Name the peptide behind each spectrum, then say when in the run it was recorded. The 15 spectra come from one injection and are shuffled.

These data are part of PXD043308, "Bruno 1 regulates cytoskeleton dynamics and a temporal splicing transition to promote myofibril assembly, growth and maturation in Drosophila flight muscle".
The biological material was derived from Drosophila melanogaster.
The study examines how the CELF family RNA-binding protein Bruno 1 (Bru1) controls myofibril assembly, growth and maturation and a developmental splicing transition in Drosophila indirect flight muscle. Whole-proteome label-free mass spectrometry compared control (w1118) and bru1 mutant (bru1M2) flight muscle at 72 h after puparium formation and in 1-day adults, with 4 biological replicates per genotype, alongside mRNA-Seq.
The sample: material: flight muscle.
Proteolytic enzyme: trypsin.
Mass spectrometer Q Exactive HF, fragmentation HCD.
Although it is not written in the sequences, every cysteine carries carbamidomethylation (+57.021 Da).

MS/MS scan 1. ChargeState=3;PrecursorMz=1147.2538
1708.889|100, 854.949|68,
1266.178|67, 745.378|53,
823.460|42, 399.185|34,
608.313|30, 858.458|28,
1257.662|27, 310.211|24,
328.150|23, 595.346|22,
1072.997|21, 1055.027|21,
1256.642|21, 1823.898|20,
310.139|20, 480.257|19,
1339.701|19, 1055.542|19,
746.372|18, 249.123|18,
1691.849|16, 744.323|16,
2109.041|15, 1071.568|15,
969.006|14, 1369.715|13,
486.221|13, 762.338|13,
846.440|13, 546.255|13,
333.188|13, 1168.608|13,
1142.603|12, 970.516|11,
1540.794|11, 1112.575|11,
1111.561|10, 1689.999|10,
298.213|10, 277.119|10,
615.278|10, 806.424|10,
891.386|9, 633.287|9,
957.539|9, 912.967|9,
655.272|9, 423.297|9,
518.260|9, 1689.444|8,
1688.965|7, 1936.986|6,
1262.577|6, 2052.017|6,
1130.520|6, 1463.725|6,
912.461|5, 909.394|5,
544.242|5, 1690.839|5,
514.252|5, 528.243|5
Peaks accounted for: 333.188 y3+ +SAR, 480.257 y4+ +F, 608.313 y5+ +Q, 745.378 y6+ +H, 858.458 y7+ +I, 957.539 y8+ +V, 1071.568 y9+ +N, 1142.603 y10+ +A, 1256.642 y11+ +N, 1369.715 y12+ +L, 1540.794 y14+ +GN, 806.424 y15++ +A, 1708.889 y16+ +P, 854.949 y16++, 1823.898 y17+ +D, 912.461 y17++, 1936.986 y18+ +I, 969.006 y18++, 2052.017 y19+ +D, 2109.041 y20+ +G, 1055.027 y20++, 1111.561 y21++ +L, 1266.178 y24++ +PVL, 1339.701 y25++ +F, 277.119 b2+ +EF, 762.338 b7+, 909.394 b8+ +F, 1691.849 y16-NH3+, 846.440 y16-NH3++, 1257.662 y24-NH3++, 544.242 b5-H2O+, 744.323 b7-H2O+, 891.386 b8-H2O+, 249.123 a2+, 310.139 int. PTE-H2O, 310.211 int. PVL, 328.150 int. PTE, 399.185 int. PTEA, 423.297 int. PVLL, 546.255 int. PTEAF, 595.346 int. PVLLGD, 912.967 y17++ M+1
Best hit: EFSPTEAFPVLLGDIDPAGNLNANVIHQFSAR (highly likely)
Recorded at 84.4 min

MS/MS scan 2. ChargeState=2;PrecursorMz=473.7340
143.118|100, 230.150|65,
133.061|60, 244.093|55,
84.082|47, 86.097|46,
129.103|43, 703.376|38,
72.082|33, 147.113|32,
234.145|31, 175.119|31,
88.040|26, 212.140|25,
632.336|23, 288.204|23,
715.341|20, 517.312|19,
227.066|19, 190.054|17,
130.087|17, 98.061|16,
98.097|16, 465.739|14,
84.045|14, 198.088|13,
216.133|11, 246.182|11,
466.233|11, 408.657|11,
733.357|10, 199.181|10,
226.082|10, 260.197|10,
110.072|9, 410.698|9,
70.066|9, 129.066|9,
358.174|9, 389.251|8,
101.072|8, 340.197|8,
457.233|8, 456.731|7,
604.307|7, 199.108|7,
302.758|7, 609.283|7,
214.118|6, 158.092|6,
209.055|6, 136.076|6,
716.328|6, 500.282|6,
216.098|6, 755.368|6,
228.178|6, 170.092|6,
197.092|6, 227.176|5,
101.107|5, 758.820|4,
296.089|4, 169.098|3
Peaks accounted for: 175.119 y1+ +R, 288.204 y2+ +I, 389.251 y3+ +T, 517.312 y4+ +Q, 632.336 y5+ +D, 703.376 y6+ +A, 244.093 b2+ +DQ, 158.092 y1-NH3+, 500.282 y4-NH3+, 226.082 b2-H2O+, 227.066 b2-NH3+, 88.040 a1+, 216.098 a2+, 84.045 immonium Q-NH3, 86.097 immonium L/I, 101.072 immonium Q
Best hit: DQADQTIR (almost certain)
Recorded at 19.9 min

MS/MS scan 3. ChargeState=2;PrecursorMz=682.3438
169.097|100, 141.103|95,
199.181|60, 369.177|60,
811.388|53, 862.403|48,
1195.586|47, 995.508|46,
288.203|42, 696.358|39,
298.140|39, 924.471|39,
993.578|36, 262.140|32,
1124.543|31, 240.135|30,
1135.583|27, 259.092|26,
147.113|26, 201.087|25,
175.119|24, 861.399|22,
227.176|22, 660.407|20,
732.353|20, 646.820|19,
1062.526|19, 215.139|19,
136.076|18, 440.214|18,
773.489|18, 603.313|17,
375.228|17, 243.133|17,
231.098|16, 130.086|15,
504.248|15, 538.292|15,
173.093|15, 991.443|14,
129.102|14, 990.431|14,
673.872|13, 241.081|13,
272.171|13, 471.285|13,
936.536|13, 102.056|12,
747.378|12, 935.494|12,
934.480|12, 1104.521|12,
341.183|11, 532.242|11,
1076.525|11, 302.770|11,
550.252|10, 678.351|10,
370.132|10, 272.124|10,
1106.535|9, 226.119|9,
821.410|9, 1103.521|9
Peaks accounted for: 147.113 y1+ +K, 262.140 y2+ +D, 375.228 y3+ +I, 538.292 y4+ +Y, 696.358 y6+ +GT, 811.388 y7+ +D, 924.471 y8+ +I, 995.508 y9+ +A, 1124.543 y10+ +E, 1195.586 y11+ +A, 646.820 y12++ +P, 169.097 b2+ +AP, 240.135 b3+ +A, 369.177 b4+ +E, 440.214 b5+ +A, 129.102 y1-H2O+, 130.086 y1-NH3+, 678.351 y6-H2O+, 1106.535 y10-H2O+, 141.103 a2+, 341.183 a4+, 173.093 int. AE-CO, 201.087 int. AE, 272.124 int. AEA, 298.140 int. PAE, 102.056 immonium E, 136.076 immonium Y
Best hit: APAEAIDGTYIDK (almost certain)
Recorded at 44.6 min

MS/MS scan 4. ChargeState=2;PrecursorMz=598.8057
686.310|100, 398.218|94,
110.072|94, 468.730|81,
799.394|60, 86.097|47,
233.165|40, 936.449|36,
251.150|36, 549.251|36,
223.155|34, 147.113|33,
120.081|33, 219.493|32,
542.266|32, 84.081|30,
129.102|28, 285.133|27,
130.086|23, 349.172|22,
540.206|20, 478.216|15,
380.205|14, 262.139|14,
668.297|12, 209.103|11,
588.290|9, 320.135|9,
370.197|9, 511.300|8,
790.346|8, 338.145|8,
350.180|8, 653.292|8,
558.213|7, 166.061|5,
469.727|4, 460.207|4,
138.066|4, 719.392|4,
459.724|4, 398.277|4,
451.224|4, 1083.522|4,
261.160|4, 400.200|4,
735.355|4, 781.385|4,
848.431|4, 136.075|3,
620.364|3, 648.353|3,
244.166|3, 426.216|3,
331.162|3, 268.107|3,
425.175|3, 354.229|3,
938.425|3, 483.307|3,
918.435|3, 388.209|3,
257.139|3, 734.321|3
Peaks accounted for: 147.113 y1+ +K, 262.139 y2+ +D, 349.172 y3+ +S, 478.216 y4+ +E, 549.251 y5+ +A, 686.310 y6+ +H, 799.394 y7+ +I, 400.200 y7++, 936.449 y8+ +H, 468.730 y8++, 1083.522 y9+ +F, 542.266 y9++, 261.160 b2+ +IF, 398.218 b3+ +H, 511.300 b4+ +I, 719.392 b6+ +HA, 129.102 y1-H2O+, 130.086 y1-NH3+, 331.162 y3-H2O+, 460.207 y4-H2O+, 668.297 y6-H2O+, 781.385 y7-H2O+, 918.435 y8-H2O+, 459.724 y8-H2O++, 380.205 b3-H2O+, 233.165 a2+, 483.307 a4+, 209.103 int. HA, 223.155 int. HI-CO, 251.150 int. HI, 257.139 int. FH-CO, 285.133 int. FH, 320.135 int. HAE-H2O, 338.145 int. HAE, 388.209 int. HIH, 425.175 int. HAES, 84.081 immonium K-NH3, 86.097 immonium L/I, 110.072 immonium H, 120.081 immonium F
Best hit: IFHIHAESDK (almost certain)
Recorded at 29.5 min

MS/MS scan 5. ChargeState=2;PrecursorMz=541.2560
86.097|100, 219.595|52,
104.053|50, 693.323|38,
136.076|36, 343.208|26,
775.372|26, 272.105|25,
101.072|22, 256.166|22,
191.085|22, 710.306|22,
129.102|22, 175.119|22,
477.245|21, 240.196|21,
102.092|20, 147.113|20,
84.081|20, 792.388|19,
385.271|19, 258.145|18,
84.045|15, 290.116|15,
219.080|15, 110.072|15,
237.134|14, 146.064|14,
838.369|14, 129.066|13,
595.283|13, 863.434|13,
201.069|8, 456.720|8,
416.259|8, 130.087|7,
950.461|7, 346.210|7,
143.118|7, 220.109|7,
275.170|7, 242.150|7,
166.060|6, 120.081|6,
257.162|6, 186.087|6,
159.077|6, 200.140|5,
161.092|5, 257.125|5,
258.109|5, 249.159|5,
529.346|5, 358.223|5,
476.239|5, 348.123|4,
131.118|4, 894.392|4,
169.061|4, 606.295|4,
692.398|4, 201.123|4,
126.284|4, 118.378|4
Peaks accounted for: 147.113 y1+ +K, 275.170 y2+ +Q, 346.210 y3+ +A, 477.245 y4+ +M, 606.295 y5+ +E, 693.323 y6+ +S, 792.388 y7+ +V, 863.434 y8+ +A, 950.461 y9+ +S, 219.080 b2+ +MS, 290.116 b3+ +A, 129.102 y1-H2O+, 130.087 y1-NH3+, 257.162 y2-H2O+, 258.145 y2-NH3+, 775.372 y7-NH3+, 201.069 b2-H2O+, 272.105 b3-H2O+, 191.085 a2+, 348.123 int. SEM, 84.045 immonium E-H2O, 84.081 immonium K-NH3, 101.072 immonium Q, 104.053 immonium M
Best hit: MSAVSEMAQK (almost certain)
Recorded at 35.7 min

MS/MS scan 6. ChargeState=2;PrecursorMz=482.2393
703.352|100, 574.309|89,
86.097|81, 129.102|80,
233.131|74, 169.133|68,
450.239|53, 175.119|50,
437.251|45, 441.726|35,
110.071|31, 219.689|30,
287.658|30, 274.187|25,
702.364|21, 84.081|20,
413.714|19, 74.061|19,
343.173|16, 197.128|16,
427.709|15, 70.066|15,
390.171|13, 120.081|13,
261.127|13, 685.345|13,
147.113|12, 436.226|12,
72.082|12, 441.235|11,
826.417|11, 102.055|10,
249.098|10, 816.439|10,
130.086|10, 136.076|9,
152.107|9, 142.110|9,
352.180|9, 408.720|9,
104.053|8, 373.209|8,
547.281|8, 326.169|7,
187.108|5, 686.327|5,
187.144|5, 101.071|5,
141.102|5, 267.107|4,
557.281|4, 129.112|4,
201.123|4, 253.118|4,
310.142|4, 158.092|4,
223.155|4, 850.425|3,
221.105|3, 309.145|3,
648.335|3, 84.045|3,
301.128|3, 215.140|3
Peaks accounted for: 175.119 y1+ +R, 274.187 y2+ +V, 437.251 y3+ +Y, 574.309 y4+ +H, 287.658 y4++, 703.352 y5+ +E, 352.180 y5++, 816.439 y6+ +I, 408.720 y6++, 261.127 b2+ +M[Oxidation]I, 390.171 b3+ +E, 158.092 y1-NH3+, 557.281 y4-NH3+, 685.345 y5-H2O+, 686.327 y5-NH3+, 343.173 y5-H2O++, 197.128 b2-CH4SO+, 326.169 b3-CH4SO+, 233.131 a2+, 450.239 precursor-CH4SO++, 249.098 int. EH-H2O, 267.107 int. EH, 301.128 int. HY, 72.082 immonium V, 84.045 immonium E-H2O, 86.097 immonium L/I, 102.055 immonium E, 104.053 immonium M, 110.071 immonium H, 129.112 immonium R, 136.076 immonium Y
Best hit: M[Oxidation]IEHYVR (almost certain)
Recorded at 22.4 min

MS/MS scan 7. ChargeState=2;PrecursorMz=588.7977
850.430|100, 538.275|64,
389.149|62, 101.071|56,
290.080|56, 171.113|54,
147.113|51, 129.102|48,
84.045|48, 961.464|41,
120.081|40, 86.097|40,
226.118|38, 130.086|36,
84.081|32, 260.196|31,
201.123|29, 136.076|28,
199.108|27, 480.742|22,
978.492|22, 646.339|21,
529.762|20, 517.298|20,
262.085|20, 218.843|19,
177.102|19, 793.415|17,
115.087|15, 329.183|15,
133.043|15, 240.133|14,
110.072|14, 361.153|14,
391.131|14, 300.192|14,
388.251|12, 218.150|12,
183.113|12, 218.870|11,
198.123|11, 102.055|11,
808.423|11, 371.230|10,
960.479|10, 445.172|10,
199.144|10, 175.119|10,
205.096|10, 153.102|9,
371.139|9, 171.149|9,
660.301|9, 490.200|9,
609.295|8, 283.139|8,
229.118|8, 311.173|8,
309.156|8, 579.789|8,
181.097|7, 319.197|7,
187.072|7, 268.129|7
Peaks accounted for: 147.113 y1+ +K, 260.196 y2+ +L, 388.251 y3+ +Q, 517.298 y4+ +E, 646.339 y5+ +E, 793.415 y6+ +F, 850.430 y7+ +G, 978.492 y8+ +Q, 538.275 y9++ +P, 199.108 b2+ +TP, 660.301 b6+, 129.102 y1-H2O+, 130.086 y1-NH3+, 371.230 y3-NH3+, 960.479 y8-H2O+, 961.464 y8-NH3+, 480.742 y8-H2O++, 529.762 y9-NH3++, 181.097 b2-H2O+, 309.156 b3-H2O+, 171.113 a2+, 579.789 precursor-H2O++, 177.102 int. GF-CO, 198.123 int. PQ-CO, 205.096 int. GF, 226.118 int. PQ, 283.139 int. PQG, 84.045 immonium E-H2O, 84.081 immonium K-NH3, 86.097 immonium L/I, 101.071 immonium Q, 102.055 immonium E, 120.081 immonium F
Best hit: TPQGFEEQLK (almost certain)
Recorded at 41.3 min

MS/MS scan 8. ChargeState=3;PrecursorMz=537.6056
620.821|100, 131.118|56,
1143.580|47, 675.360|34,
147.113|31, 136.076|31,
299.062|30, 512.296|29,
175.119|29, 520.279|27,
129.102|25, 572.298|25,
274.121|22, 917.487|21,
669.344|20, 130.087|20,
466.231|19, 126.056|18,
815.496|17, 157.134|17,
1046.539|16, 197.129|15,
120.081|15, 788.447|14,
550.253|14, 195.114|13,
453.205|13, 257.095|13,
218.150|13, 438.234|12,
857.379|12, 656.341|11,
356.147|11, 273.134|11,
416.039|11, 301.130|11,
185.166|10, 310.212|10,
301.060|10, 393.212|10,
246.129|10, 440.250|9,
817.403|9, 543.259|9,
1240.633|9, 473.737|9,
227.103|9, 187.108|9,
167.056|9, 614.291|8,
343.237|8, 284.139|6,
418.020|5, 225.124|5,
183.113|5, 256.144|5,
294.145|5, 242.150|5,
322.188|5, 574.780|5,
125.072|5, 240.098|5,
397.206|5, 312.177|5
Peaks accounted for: 175.119 y1+ +R, 312.177 y2+ +H, 512.296 y4+ +SI, 675.360 y5+ +Y, 788.447 y6+ +I, 917.487 y7+ +E, 1046.539 y8+ +E, 1143.580 y9+ +P, 572.298 y9++, 1240.633 y10+ +P, 620.821 y10++, 669.344 y11++ +P, 274.121 b2+ +LC, 246.129 a2+, 356.147 int. PEE, 550.253 int. PPPEE, 136.076 immonium Y
Best hit: LCPPPEEIYSIHR (almost certain)
Recorded at 48.4 min

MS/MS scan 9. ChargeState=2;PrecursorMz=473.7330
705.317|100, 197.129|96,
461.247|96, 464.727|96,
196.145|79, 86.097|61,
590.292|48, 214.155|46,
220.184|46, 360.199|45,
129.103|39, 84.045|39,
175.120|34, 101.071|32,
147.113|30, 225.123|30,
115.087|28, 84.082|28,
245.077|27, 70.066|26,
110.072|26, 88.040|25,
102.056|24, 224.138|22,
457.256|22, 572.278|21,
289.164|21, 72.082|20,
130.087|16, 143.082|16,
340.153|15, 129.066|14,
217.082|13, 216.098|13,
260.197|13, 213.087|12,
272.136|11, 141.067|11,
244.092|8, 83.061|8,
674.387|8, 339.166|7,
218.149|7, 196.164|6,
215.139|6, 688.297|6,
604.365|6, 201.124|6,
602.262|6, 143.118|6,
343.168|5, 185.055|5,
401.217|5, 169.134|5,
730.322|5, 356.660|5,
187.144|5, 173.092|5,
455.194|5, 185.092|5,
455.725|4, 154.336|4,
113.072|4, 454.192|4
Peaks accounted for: 175.120 y1+ +R, 289.164 y2+ +N, 360.199 y3+ +A, 461.247 y4+ +T, 590.292 y5+ +E, 705.317 y6+ +D, 272.136 y2-NH3+, 343.168 y3-NH3+, 572.278 y5-H2O+, 688.297 y6-NH3+, 224.138 b2-H2O+, 225.123 b2-NH3+, 339.166 b3-H2O+, 340.153 b3-NH3+, 101.071 a1+, 214.155 a2+, 464.727 precursor-H2O++, 173.092 int. TA, 217.082 int. DE-CO, 245.077 int. DE, 84.045 immonium E-H2O, 86.097 immonium L/I, 88.040 immonium D, 102.056 immonium E
Best hit: QLDETANR (almost certain)
Recorded at 19.0 min

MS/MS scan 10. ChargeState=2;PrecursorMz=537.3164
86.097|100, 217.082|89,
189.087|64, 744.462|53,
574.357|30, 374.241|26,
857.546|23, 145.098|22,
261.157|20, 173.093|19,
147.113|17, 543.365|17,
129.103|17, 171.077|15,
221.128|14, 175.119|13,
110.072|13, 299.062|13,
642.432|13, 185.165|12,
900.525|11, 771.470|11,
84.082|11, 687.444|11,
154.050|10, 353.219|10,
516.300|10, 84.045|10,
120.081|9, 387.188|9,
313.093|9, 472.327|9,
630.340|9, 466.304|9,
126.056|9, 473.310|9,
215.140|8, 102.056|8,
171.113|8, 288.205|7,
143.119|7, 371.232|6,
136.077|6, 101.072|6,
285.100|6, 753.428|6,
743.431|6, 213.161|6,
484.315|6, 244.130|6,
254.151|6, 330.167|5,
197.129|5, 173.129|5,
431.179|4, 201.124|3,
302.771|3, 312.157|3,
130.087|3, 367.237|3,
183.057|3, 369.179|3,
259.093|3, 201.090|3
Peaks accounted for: 147.113 y1+ +K, 261.157 y2+ +N, 374.241 y3+ +L, 473.310 y4+ +V, 574.357 y5+ +T, 687.444 y6+ +I, 744.462 y7+ +G, 857.546 y8+ +L, 217.082 b2+ +SE, 330.167 b3+ +L, 387.188 b4+ +G, 129.103 y1-H2O+, 130.087 y1-NH3+, 244.130 y2-NH3+, 312.157 b3-H2O+, 369.179 b4-H2O+, 189.087 a2+, 143.119 int. LG-CO, 171.113 int. LG, 173.129 int. TV-CO, 185.165 int. VL-CO, 197.129 int. IT-H2O, 201.124 int. TV, 213.161 int. VL, 215.140 int. IT, 371.232 int. GITV, 84.045 immonium E-H2O, 84.082 immonium K-NH3, 86.097 immonium L/I, 102.056 immonium E
Best hit: SELGITVLNK (almost certain)
Recorded at 49.6 min

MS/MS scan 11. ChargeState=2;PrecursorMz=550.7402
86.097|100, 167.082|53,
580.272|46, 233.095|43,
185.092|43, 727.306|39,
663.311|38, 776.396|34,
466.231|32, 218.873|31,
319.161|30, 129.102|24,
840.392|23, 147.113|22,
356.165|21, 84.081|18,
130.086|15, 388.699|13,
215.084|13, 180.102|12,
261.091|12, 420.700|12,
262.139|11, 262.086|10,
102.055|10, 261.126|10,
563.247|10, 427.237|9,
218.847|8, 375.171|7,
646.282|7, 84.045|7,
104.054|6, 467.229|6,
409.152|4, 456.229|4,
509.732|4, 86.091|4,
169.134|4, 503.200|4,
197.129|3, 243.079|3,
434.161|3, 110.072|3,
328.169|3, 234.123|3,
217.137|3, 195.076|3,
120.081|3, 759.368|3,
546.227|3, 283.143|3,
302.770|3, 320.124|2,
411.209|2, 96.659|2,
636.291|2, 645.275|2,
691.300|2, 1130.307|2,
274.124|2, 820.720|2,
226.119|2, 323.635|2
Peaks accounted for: 147.113 y1+ +K, 262.139 y2+ +D, 319.161 y3+ +G, 466.231 y4+ +F, 580.272 y5+ +N, 727.306 y6+ +M[Oxidation], 840.392 y7+ +L, 420.700 y7++, 261.091 b2+ +EM, 129.102 y1-H2O+, 130.086 y1-NH3+, 563.247 y5-NH3+, 663.311 y6-CH4SO+, 776.396 y7-CH4SO+, 388.699 y7-CH4SO++, 243.079 b2-H2O+, 356.165 b3-H2O+, 503.200 b4-H2O+, 102.055 a1+, 233.095 a2+, 261.126 int. LM[Oxidation], 262.086 int. M[Oxidation]N, 320.124 int. FGD, 375.171 int. LM[Oxidation]N, 409.152 int. M[Oxidation]NF, 84.045 immonium E-H2O, 84.081 immonium K-NH3, 86.097 immonium L/I, 104.054 immonium M, 120.081 immonium F
Best hit: EMLM[Oxidation]NFGDK (almost certain)
Recorded at 42.8 min

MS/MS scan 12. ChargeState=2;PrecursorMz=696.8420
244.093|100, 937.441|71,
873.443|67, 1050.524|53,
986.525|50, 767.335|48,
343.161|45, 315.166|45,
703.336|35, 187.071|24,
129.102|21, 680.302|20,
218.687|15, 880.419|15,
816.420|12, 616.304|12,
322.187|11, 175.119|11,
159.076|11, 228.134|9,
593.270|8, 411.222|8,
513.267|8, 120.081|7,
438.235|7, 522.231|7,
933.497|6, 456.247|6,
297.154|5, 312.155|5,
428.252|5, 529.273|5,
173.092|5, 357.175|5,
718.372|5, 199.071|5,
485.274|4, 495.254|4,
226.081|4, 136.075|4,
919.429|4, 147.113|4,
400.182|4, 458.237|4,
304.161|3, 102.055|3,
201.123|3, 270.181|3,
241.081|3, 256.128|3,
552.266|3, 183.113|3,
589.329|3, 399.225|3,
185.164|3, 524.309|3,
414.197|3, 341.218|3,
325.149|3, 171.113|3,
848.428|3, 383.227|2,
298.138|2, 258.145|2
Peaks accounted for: 175.119 y1+ +R, 304.161 y2+ +E, 522.231 y4+ +AM[Oxidation], 593.270 y5+ +A, 680.302 y6+ +S, 767.335 y7+ +S, 880.419 y8+ +L, 937.441 y9+ +G, 1050.524 y10+ +L, 187.071 b2+ +DA, 244.093 b3+ +G, 343.161 b4+ +V, 456.247 b5+ +L, 513.267 b6+ +G, 458.237 y4-CH4SO+, 529.273 y5-CH4SO+, 616.304 y6-CH4SO+, 703.336 y7-CH4SO+, 816.420 y8-CH4SO+, 873.443 y9-CH4SO+, 919.429 y9-H2O+, 986.525 y10-CH4SO+, 226.081 b3-H2O+, 325.149 b4-H2O+, 438.235 b5-H2O+, 495.254 b6-H2O+, 159.076 a2+, 315.166 a4+, 428.252 a5+, 485.274 a6+, 171.113 int. LG, 183.113 int. LS-H2O, 201.123 int. LS, 228.134 int. AGV, 258.145 int. GLS, 270.181 int. GVL, 341.218 int. AGVL, 102.055 immonium E
Best hit: DAGVLGLSSAAM[Oxidation]ER (almost certain)
Recorded at 49.8 min

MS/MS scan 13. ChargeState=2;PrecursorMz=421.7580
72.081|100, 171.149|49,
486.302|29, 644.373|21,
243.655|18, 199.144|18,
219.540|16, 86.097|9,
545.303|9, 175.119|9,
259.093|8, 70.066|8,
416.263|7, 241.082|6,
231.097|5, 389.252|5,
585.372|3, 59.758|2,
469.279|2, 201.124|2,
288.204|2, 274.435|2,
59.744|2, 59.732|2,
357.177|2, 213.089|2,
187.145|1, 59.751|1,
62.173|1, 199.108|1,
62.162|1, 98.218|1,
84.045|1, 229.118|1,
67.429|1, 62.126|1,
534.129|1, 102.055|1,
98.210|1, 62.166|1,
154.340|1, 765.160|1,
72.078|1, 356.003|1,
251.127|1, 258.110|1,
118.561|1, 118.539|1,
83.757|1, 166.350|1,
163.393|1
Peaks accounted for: 175.119 y1+ +R, 288.204 y2+ +L, 416.263 y3+ +Q, 545.303 y4+ +E, 644.373 y5+ +V, 199.144 b2+ +VV, 171.149 a2+, 201.124 int. VE-CO, 229.118 int. VE, 258.110 int. EQ, 357.177 int. VEQ, 72.081 immonium V, 84.045 immonium E-H2O, 86.097 immonium L/I, 102.055 immonium E
Best hit: VVVEQLR (almost certain)
Recorded at 36.8 min

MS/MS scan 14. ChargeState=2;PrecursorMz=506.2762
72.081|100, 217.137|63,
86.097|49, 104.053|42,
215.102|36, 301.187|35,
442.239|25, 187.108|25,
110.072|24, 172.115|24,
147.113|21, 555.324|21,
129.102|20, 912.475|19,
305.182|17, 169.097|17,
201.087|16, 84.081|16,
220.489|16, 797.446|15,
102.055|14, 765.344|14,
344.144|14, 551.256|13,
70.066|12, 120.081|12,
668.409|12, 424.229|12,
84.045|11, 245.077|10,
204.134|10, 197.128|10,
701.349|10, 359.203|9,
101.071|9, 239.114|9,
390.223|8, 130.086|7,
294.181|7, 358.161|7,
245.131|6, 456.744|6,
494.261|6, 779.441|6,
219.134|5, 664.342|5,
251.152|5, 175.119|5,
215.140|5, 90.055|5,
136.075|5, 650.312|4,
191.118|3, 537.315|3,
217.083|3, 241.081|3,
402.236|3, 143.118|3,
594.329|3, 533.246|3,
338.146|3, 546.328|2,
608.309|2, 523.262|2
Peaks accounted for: 147.113 y1+ +K, 204.134 y2+ +G, 305.182 y3+ +T, 442.239 y4+ +H, 555.324 y5+ +L, 668.409 y6+ +L, 797.446 y7+ +E, 912.475 y8+ +D, 456.744 y8++, 215.102 b2+ +VD, 344.144 b3+ +E, 129.102 y1-H2O+, 130.086 y1-NH3+, 424.229 y4-H2O+, 537.315 y5-H2O+, 779.441 y7-H2O+, 390.223 y7-H2O++, 187.108 a2+, 217.083 int. DE-CO, 239.114 int. HT, 245.077 int. DE, 251.152 int. LH, 358.161 int. DEL, 72.081 immonium V, 84.045 immonium E-H2O, 84.081 immonium K-NH3, 86.097 immonium L/I, 102.055 immonium E, 110.072 immonium H
Best hit: VDELLHTGK (almost certain)
Recorded at 31.6 min

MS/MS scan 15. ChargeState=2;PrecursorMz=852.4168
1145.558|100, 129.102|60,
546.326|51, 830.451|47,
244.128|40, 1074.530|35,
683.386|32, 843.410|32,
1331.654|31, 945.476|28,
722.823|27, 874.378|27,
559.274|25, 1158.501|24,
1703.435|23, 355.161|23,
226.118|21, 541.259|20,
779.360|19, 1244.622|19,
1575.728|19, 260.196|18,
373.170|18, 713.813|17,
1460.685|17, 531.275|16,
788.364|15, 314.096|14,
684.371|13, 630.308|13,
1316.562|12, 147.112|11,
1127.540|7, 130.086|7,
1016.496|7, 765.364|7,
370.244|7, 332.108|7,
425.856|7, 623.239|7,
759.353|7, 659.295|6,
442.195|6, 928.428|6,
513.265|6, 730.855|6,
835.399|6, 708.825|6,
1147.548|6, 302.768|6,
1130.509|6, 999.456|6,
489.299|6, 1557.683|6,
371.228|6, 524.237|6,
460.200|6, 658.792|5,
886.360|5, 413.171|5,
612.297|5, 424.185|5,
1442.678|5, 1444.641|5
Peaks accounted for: 147.112 y1+ +K, 260.196 y2+ +I, 489.299 y4+ +TQ, 546.326 y5+ +G, 683.386 y6+ +H, 830.451 y7+ +F, 945.476 y8+ +D, 1074.530 y9+ +E, 1145.558 y10+ +A, 1244.622 y11+ +V, 1331.654 y12+ +S, 1460.685 y13+ +E, 730.855 y13++, 1575.728 y14+ +D, 788.364 y14++, 244.128 b2+ +KD, 373.170 b3+ +E, 460.200 b4+ +S, 559.274 b5+ +V, 630.308 b6+ +A, 759.353 b7+ +E, 874.378 b8+ +D, 1158.501 b10+ +FH, 1316.562 b12+ +GT, 658.792 b12++, 1444.641 b13+ +Q, 722.823 b13++, 779.360 b14++ +I, 129.102 y1-H2O+, 130.086 y1-NH3+, 370.244 y3-H2O+, 371.228 y3-NH3+, 1127.540 y10-H2O+, 1442.678 y13-H2O+, 226.118 b2-H2O+, 355.161 b3-H2O+, 442.195 b4-H2O+, 541.259 b5-H2O+, 612.297 b6-H2O+, 713.813 b13-H2O++, 531.275 a5+, 1130.509 a10+, 843.410 precursor-H2O++, 314.096 int. DES-H2O, 332.108 int. DES, 659.295 b12++ M+1
Best hit: KDESVAEDFHGTQIK (almost certain)
Recorded at 38.6 min